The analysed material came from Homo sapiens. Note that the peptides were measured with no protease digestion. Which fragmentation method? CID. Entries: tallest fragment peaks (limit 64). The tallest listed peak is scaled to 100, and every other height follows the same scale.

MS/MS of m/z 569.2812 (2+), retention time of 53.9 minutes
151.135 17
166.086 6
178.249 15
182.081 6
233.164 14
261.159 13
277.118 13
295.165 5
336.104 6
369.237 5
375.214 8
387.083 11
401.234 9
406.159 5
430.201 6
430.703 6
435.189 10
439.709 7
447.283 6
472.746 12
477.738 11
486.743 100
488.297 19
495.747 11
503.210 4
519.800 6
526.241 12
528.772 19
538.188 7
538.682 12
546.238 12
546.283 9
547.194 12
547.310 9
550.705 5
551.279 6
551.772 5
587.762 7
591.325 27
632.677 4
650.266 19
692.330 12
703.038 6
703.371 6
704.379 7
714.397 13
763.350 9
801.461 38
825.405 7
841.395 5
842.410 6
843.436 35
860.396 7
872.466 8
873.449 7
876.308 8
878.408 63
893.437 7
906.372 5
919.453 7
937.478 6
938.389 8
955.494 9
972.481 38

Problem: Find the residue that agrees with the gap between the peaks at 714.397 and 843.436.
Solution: Spacing 129.039 -> glutamate (E), residue mass 129.043.

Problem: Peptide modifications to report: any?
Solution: None.

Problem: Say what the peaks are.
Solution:
- y1+, 166.086
- y2-H2O+, 277.118
- b3+, 375.214
- y3-H2O+, 406.159
- b8-H2O++, 477.738
- b8++, 486.743
- b4+, 488.297
- y8++, 495.747
- y5+, 650.266
- b6+, 714.397
- y6+, 763.350
- b7+, 843.436
- y7+, 919.453
- b8+, 972.481

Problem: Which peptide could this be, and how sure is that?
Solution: FARLPEEEF
Probability correct: 99%
Alternative assignments: nothing close

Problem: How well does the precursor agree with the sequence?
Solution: The calculated m/z is 569.2824, so the error is -2.1 ppm.

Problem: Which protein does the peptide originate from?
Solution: Protein flightless-1 homolog (FLII, Q13045), residues 917 to 925.

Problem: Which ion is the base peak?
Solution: At m/z 486.743: b8++, corresponding to the first 8 residues (FARLPEEE), charge 2+.

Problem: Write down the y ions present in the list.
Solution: y1, y5, y6, y7 and y8.